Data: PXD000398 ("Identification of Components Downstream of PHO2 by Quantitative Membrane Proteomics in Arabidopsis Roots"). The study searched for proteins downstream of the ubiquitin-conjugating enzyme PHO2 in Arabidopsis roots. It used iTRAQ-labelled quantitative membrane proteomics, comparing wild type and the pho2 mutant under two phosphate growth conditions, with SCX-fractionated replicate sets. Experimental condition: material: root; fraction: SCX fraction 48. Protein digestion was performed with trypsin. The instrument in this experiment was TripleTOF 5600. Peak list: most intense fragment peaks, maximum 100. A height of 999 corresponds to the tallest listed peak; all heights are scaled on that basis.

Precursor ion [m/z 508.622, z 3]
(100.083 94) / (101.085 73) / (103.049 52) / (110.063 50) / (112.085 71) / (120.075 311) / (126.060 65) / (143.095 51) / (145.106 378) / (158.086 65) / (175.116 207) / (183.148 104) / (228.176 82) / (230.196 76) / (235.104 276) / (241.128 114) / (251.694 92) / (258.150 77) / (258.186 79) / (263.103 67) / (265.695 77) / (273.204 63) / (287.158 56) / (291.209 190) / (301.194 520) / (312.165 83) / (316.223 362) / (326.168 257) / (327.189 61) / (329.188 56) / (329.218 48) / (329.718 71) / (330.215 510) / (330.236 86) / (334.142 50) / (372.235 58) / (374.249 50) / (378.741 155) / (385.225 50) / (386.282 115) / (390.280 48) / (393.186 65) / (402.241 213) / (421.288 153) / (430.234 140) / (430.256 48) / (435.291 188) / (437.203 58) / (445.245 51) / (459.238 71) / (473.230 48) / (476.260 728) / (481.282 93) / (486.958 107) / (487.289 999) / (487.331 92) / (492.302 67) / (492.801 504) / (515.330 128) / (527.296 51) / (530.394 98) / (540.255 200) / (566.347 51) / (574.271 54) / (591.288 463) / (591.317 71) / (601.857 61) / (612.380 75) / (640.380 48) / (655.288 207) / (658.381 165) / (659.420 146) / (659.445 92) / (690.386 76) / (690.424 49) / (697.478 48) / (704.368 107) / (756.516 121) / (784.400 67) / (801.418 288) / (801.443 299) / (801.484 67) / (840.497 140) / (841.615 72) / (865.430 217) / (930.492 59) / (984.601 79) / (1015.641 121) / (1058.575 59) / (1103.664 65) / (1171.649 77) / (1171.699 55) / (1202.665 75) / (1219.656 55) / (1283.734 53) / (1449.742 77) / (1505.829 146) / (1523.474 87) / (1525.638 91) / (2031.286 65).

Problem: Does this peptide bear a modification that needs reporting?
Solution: Yes. Mods: an iTRAQ 4-plex tag on the N-terminus, an iTRAQ 4-plex tag on K2 and oxidation on M9.

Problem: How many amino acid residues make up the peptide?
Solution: Length: 10 residues.

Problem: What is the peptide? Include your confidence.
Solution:
* (+144.10)-LK(+144.10)EPLDFAM(+15.99)R (confident)

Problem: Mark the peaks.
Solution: y1 (175.12) | y3 (393.19) | y4 (540.26) | y5 (655.29) | y7 (865.43) | b2 (530.39) | b2++ (265.70) | b3 (659.45) | b3++ (330.22) | b4++ (378.74) | b5++ (435.29) | b6 (984.60) | b6++ (492.80) | b7++ (566.35) | b8++ (601.86) | y4-CH4SO (476.26) | y5-CH4SO (591.29) | y9-CH4SO (1202.67) | a1 (230.20) | precursor-CH4SO+++ (487.29) | int. DFA (334.14) | int. K(+144.10)EPL (612.38)